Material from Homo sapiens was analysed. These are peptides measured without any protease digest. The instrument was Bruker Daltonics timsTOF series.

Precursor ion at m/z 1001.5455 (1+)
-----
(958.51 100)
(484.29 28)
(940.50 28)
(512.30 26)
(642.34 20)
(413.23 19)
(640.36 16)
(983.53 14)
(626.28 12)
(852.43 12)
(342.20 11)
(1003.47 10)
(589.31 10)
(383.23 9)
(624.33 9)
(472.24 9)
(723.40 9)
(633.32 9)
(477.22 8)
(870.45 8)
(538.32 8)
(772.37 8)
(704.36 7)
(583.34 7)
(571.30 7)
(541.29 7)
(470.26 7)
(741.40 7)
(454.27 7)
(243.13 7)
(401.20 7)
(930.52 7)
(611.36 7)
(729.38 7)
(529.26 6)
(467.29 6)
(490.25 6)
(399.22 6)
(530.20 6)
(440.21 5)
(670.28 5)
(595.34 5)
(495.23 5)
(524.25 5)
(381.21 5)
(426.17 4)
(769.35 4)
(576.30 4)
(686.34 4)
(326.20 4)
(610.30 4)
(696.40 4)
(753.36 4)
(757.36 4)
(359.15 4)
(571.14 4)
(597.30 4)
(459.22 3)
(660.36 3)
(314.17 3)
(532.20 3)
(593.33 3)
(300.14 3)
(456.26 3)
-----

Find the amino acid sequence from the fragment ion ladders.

The 1+ precursor at m/z 1001.5455 corresponds to a neutral mass of 1000.538 Da.

Beginning at water plus a proton (19.018), read the y ions from the C-terminus:
y 490.25: +471.23 = an open gap
y 589.31: +99.06 = V
y 660.36: +71.05 = A
What is left from the last y ion to MH+: 341.19 = an open gap

From the N-terminus, the b series, with one proton (1.007) as its origin:
b2 243.13: +242.12 = perhaps E + L/I, or K + N (order unknown)
b3 342.20: +99.07 = V
b4 413.23: +71.03 = A
b5 512.30: +99.07 = V
b6 583.34: +71.04 = A
b7 640.36: +57.02 = G
b8 741.40: +101.04 = T
b9 870.45: +129.05 = E
MH+ - H2O - last b ion: 113.08 = L/I

That gives [gap 242.12]VAVAGTEL; these steps do not settle the rest. L = Leu or Ile.

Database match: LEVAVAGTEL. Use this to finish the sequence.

The gap of 242.12 is LE, calculated 242.127.
Total: 1000.544 Da calculated, 1000.538 Da from the precursor.

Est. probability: 99%
Ions assigned: 243.13 [b2], 342.20 [b3], 359.15 [int(AGTE)], 399.22 [int(EVAV)], 401.20 [y4-H2O], 413.23 [b4], 472.24 [y5-H2O], 490.25 [y5], 512.30 [b5], 571.30 [y6-H2O], 583.34 [b6], 589.31 [y6], 640.36 [b7], 642.34 [y7-H2O], 660.36 [y7], 723.40 [b8-H2O], 741.40 [b8], 852.43 [b9-H2O], 870.45 [b9], 983.53 [parent-H2O]